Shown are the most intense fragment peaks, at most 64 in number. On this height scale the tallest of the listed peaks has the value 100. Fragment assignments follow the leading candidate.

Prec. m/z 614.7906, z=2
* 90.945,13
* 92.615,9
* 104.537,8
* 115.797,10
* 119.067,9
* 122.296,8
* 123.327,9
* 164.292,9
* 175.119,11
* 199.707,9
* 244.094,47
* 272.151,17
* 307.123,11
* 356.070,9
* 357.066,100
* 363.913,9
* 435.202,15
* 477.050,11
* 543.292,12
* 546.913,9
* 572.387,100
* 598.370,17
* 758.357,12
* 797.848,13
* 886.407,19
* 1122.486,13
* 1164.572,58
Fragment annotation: 175.119: y1 +R; 758.357: y6; 886.407: y7 +Q; 244.094: b2 +DQ; 435.202: y7-NH3++
Sequences that fit:
- DQVQHVEM[Oxidation]AR - 90%
PTMs: oxidation on M8
Formula: C49H81N17O18S
Calculated mass: 1227.5666 Da
Intensity explained: 18%
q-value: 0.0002
Protein's organism: Pseudomonas aeruginosa

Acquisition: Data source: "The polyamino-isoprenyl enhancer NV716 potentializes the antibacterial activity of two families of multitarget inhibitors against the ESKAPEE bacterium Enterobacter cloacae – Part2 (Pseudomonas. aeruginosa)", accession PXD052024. organism=Pseudomonas aeruginosa BWHPSA046. Target proteins of the cyclophostin/cyclipostin analog inhibitor probe CyC32yne were captured from a total lysate of Pseudomonas aeruginosa PAO1 by click-chemistry activity-based protein profiling. Probe-treated lysate was compared with a DMSO control lysate by label-free proteomics. Peptides were generated by digestion with trypsin. Run on Q Exactive Plus. Where isotope peaks gave a fragment's charge, it was converted to its singly charged m/z.